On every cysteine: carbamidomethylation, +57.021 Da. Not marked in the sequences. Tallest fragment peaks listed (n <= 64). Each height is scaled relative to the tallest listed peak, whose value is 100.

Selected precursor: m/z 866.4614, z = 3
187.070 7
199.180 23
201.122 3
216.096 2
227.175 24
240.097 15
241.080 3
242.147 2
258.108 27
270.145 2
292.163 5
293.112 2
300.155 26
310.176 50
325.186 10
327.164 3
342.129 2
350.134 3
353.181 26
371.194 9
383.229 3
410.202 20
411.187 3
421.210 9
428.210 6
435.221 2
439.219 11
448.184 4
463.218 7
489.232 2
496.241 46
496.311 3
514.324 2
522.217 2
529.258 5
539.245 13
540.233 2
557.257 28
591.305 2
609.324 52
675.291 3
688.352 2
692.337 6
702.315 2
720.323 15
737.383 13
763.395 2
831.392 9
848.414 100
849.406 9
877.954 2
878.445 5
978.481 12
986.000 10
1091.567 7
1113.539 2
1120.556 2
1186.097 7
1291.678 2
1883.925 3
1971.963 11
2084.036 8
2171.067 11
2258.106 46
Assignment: LLISSLSESPASVSILSQADNTSKK + a sodium ion in place of a proton (+21.982 Da) (site open), 0.40; alternatively something unlisted, 0.60
Matched peaks: 199.180 = a2, 227.175 = b2, 496.311 = b5-H2O, 514.324 = b5, 763.395 = y7, 978.481 = y9, 1091.567 = y10, 1120.556 = y22-H2O²⁺, 1186.097 = y23²⁺, 1291.678 = y12, 1883.925 = y18, 2084.036 = y20, 2171.067 = y21, 2258.106 = y22

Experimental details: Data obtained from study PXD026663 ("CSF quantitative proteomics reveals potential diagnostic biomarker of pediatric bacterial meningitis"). Taxonomy: Homo sapiens. Experimental condition: material: cerebrospinal fluid. The protein sample was treated with trypsin for digestion. Spectra were acquired on Q Exactive. Multiply charged fragments may be listed at their singly charged m/z, since the data were charge-deconvoluted.